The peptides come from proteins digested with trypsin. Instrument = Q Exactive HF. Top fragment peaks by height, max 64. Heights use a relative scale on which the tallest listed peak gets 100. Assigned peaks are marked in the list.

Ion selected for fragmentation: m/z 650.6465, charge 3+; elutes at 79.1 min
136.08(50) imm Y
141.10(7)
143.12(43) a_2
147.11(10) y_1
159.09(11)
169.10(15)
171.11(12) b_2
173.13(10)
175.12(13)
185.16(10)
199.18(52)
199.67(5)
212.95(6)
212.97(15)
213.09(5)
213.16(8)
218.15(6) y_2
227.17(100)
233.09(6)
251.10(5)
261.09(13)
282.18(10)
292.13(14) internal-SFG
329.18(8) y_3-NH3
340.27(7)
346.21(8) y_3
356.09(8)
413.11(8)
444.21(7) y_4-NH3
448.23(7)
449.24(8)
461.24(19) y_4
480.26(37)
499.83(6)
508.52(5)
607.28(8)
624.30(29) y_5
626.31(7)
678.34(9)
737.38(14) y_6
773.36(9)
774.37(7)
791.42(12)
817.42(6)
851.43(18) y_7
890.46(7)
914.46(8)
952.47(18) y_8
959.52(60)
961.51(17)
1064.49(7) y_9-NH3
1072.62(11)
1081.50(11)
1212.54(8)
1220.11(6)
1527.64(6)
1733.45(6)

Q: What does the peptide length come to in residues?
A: It has 17 residues.

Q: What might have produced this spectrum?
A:
#1 GIYSFGLMETNLYDQAK (confidence 99%)

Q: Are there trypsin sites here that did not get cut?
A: The peptide contains none.

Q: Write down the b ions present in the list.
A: b2.

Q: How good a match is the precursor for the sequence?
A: m/z (calc) = 650.6486; error = -3.3 ppm.

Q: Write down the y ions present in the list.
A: y1, y2, y3, y4, y5, y6, y7 and y8.